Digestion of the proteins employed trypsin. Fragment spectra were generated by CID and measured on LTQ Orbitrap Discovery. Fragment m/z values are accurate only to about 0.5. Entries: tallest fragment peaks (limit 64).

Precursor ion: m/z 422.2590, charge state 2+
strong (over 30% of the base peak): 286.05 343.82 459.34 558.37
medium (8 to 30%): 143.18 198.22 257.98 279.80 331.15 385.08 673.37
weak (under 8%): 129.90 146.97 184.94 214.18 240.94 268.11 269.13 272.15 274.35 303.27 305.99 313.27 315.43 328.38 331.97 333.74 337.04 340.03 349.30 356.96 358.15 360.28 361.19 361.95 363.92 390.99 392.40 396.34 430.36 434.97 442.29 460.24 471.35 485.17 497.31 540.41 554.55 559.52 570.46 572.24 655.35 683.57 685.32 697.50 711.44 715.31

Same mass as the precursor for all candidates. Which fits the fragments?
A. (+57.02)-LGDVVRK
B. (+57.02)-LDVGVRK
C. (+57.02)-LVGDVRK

B, i.e. (+57.02)-LDVGVRK. b and y ions matched: 7 for A, 12 for B and 7 for C.

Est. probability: 85%
Annotation:
558.37: y(5)
286.05: b(2)
459.34: y(4)
673.37: y(6)
143.18: a(1)
385.08: b(3)
257.98: a(2)
279.80: y(5)²⁺
697.50: b(6)
559.52: y(5) iso1
303.27: y(2)
540.41: y(5)-H2O
655.35: y(6)-H2O
460.24: y(4) iso1